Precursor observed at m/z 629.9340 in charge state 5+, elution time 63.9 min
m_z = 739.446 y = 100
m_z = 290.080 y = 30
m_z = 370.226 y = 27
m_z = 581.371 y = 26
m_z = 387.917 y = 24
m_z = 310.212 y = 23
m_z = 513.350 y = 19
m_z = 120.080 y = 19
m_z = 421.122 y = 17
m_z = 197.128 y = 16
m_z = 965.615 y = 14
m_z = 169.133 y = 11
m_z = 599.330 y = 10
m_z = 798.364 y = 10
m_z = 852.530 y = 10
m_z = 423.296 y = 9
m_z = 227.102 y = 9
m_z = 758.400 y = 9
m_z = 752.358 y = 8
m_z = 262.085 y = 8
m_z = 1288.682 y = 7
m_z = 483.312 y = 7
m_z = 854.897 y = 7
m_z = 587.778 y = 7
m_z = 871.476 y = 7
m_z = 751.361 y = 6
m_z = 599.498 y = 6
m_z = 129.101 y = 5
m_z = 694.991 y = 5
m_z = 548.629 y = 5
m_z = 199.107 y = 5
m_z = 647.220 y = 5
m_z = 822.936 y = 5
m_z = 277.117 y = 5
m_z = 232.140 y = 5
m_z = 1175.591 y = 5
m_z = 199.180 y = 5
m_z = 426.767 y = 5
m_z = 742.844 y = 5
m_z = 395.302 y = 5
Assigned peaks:
513.350  y4
739.446  y6 +PE
370.226  y6 2+
852.530  y7 +I
426.767  y7 2+
965.615  y8 +L
483.312  y8 2+
581.371  y10 2+ +PV
387.917  y10 3+
290.080  b2 +C[Carbamidomethyl]E
421.122  b3 +M
647.220  b5 +PE
798.364  b13 2+
854.897  b14 2+ +I
262.085  a2
169.133  internal-PV-CO
197.128  internal-PV
199.107  internal-PE-CO
227.102  internal-PE
277.117  internal-FE
310.212  internal-PVL
423.296  internal-PVLI
120.080  Imm-F
Rank 1: C[Carbamidomethyl]EMPELVQHKLDDIFEPVLIPEPKIR 0.90
Intensity explained: 80% | Bond coverage: 10 of 25 | Protein match: Cytoskeleton-associated protein 5 (CKAP5, Q14008) | Protein positions: 1500-1525 | Taxon: Homo sapiens | Precursor neutral mass: 3144.634 Da | Order taken from the database: C1-E2, P4-E5, L6-D13, F15-E16, P17-V18, P21-E22, P23-R26

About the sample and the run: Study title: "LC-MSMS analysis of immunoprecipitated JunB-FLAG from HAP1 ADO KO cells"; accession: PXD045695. The sample analysed here came from Homo sapiens. Experimental condition: strain: HAP1; material: cells; genotype: ADO knockout, transfected with JUNB-FLAG plasmid; health: chronic myelogenous leukemia derived cell line; treatment: non-targeting control siRNA; dose: 25 nM siRNA; medium: IMDM; extract: JUNB-FLAG immunoprecipitation (Flag-Trap), Arg-C digest. Instrument: Orbitrap Eclipse (fragmentation by HCD).